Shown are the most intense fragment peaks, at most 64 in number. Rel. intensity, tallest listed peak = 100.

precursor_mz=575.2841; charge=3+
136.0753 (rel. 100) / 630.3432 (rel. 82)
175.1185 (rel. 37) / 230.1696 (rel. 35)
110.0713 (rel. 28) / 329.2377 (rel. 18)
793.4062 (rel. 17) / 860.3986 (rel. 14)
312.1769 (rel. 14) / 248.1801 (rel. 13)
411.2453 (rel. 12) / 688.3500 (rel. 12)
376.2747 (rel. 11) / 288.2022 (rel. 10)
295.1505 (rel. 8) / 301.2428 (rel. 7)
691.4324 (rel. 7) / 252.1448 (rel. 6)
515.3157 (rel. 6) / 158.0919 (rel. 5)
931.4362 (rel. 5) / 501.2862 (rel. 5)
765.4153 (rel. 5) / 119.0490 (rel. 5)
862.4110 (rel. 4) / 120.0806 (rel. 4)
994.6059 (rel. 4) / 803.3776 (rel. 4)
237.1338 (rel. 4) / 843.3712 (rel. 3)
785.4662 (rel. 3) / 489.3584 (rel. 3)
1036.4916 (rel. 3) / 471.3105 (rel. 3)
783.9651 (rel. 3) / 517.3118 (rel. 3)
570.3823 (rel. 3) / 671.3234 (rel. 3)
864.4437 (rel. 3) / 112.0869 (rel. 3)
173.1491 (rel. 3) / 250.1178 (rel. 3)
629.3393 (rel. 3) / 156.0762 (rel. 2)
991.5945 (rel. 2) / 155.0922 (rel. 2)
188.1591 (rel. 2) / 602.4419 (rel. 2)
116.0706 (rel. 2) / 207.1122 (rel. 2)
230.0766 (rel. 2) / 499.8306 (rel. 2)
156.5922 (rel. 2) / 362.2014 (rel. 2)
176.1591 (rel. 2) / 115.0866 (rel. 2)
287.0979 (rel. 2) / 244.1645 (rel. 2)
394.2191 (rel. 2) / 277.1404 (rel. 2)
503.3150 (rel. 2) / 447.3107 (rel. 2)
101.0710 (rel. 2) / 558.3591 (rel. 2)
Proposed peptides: {"[+229.1629]-VWDYAGDNYVHR": "99%"}
PTMs: a TMT 6/10/11-plex tag on the N-terminus
Theoretical neutral mass: 1722.8317 Da
Error: -0.7 ppm
Intensity explained: 77%
Species: Mus musculus
Observed mass: 1722.830 Da
Order not fixed by the main ion series: N8-Y9
Fragment ions: [(175.1185, "y(1)"), (312.1769, "y(2)"), (156.5922, "y(2)^2"), (411.2453, "y(3)"), (688.3500, "y(5)"), (803.3776, "y(6)"), (860.3986, "y(7)"), (931.4362, "y(8)"), (329.2377, "b(1)"), (515.3157, "b(2)"), (630.3432, "b(3)"), (793.4062, "b(4)"), (864.4437, "b(5)"), (1036.4916, "b(7)"), (158.0919, "y(1)-NH3"), (295.1505, "y(2)-NH3"), (394.2191, "y(3)-NH3"), (671.3234, "y(5)-NH3"), (843.3712, "y(7)-NH3"), (301.2428, "a(1)"), (765.4153, "a(4)"), (230.0766, "internal DN"), (237.1338, "internal VH"), (287.0979, "internal GDN"), (110.0713, "imm H"), (112.0869, "imm R-NH3"), (136.0753, "imm Y"), (230.1696, "intact tag")]

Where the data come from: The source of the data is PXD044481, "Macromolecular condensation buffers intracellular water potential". Sample from Mus musculus. Recorded for this sample: material: primary lung fibroblasts; tmt channels: control, hypoosmotic, hyperosmotic, low temperature, high temperature (duplicates) mixed in one run. Digestion protease: trypsin. These are HCD spectra acquired on Q Exactive.